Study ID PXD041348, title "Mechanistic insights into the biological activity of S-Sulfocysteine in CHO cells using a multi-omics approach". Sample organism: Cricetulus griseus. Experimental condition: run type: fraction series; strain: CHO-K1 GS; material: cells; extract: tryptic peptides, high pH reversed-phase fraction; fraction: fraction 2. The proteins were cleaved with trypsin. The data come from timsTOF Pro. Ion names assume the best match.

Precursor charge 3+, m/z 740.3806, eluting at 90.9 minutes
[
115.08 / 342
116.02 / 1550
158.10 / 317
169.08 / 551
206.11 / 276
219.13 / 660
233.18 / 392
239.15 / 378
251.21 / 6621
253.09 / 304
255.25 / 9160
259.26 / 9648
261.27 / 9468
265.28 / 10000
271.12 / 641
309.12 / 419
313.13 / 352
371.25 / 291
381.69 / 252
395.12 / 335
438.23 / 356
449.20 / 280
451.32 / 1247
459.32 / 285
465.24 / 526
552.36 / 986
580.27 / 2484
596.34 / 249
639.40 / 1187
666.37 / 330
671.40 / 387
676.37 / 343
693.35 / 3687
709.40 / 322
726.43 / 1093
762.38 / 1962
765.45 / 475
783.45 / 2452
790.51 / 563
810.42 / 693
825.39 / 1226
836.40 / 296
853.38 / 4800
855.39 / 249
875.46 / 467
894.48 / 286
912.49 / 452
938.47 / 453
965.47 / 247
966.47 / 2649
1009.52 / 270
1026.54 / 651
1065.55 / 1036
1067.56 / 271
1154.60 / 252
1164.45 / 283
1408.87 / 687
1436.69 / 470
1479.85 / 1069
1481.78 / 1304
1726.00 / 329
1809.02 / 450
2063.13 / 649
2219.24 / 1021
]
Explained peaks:
451.32: y1
465.24: b1
552.36: y2
580.27: b2
639.40: y3
693.35: b3
709.40: y4-NH3
726.43: y4
765.45: y5-H2O
783.45: y5
825.39: a4
853.38: b4
894.48: y6-H2O
912.49: y6
938.47: a5
966.47: b5
1009.52: y7-NH3
1026.54: y7
1065.55: b6
1154.60: y8
1436.69: b9
Peptide matches:
  [TMTpro]-C[Carbamidomethyl]DIC[Carbamidomethyl]LVQNEGSSTK[TMTpro] (0.99)
Modifications: a TMTpro tag on the N-terminus, carbamidomethylation on C1, carbamidomethylation on C4 and a TMTpro tag on K14
Molecular formula: C79[13C]14H157N21[15N]4O32S2
Theoretical neutral mass: 2218.1219 Da
Precursor error: -0.9 ppm
Share of listed intensity explained: 29%
Backbone bonds with an ion: 13 of 13
Peptide ends: one end was not made by the enzyme
Order not fixed by the main ion series: none